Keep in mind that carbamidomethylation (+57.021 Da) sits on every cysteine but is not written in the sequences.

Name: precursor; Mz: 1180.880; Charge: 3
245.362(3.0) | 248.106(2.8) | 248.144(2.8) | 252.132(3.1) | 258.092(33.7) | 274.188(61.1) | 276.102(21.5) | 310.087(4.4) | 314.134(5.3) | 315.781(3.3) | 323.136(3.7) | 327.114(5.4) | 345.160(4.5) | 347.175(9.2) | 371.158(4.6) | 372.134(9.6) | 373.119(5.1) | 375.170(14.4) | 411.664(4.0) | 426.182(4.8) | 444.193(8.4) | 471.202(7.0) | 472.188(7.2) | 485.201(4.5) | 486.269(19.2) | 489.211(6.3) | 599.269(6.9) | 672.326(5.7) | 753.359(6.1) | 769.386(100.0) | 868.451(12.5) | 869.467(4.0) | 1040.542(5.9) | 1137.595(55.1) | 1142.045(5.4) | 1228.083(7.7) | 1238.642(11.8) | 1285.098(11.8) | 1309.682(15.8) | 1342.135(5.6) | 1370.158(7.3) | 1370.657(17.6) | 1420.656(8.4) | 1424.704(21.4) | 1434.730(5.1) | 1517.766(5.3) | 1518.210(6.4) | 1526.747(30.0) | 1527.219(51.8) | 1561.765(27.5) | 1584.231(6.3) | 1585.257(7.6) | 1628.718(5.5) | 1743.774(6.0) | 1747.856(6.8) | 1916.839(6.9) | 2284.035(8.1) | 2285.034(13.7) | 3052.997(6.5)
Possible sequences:
- GSMVNPDTGIDTAYEELWHDATPTAVPGEPDVR [high, 99%]
PTMs: none
Molecular formula: C153H230N40O55S
Calculated monoisotopic mass: 3539.6151 Da
Cleavages seen: 17 of 32
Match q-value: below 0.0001
Assigned peaks:
248.11,a3
258.09,b3-H2O
274.19,y2
276.10,b3
314.13,int. PDT
345.16,int. MVN
347.18,a4
371.16,int. PDTG
375.17,b4
471.20,b5-H2O
472.19,b5-NH3
486.27,y4
489.21,b5
599.27,int. PDTGID
672.33,y6
769.39,y7
868.45,y8
1040.54,y10
1137.60,y11
1238.64,y12
1285.10,y23++
1309.68,y13
1370.16,y25++
1370.66,y25++ M+1
1424.70,y14
1518.21,y28-NH3++
1561.77,y15
1747.86,y16

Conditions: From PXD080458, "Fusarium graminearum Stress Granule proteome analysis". The sample was sourced from Fusarium graminearum. Sample details: extract: stress granule-enriched fraction. Proteolysis was carried out with trypsin. Data acquired on Q Exactive.